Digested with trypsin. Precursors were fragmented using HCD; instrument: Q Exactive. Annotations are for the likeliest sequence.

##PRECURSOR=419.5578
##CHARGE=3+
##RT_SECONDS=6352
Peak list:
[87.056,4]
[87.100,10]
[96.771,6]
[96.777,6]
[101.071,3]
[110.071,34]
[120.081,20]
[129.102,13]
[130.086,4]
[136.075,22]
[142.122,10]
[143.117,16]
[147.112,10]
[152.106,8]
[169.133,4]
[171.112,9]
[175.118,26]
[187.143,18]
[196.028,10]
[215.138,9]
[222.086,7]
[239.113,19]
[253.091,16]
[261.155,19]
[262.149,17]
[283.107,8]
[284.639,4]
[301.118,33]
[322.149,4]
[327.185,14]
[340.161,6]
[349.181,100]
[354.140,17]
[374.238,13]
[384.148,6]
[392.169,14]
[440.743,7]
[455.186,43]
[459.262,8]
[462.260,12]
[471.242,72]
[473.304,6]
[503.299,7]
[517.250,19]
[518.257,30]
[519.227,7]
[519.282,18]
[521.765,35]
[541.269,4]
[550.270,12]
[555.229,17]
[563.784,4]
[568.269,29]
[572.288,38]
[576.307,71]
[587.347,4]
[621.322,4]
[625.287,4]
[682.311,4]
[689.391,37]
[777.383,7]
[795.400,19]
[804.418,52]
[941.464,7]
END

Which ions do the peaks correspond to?
175.118: y1 +R
262.149: y2 +S
349.181: y3 +S
462.260: y4 +L
519.282: y5 +G
576.307: y6 +G
689.391: y7 +L
804.418: y8 +D
471.242: y9^2 +H
521.765: y10^2 +T
572.288: y11^2 +T
215.138: b2 +LT
568.269: b5 +THD
284.639: b5^2
795.400: b8 +LGG
777.383: b8-H2O
187.143: a2
143.117: internal LG-CO
171.112: internal LG
239.113: internal TH
253.091: internal HD
322.149: internal TTH-H2O
340.161: internal TTH
354.140: internal THD
455.186: internal TTHD
110.071: Imm-H

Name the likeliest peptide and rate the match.
LTTHDLGGLSSR (0.99)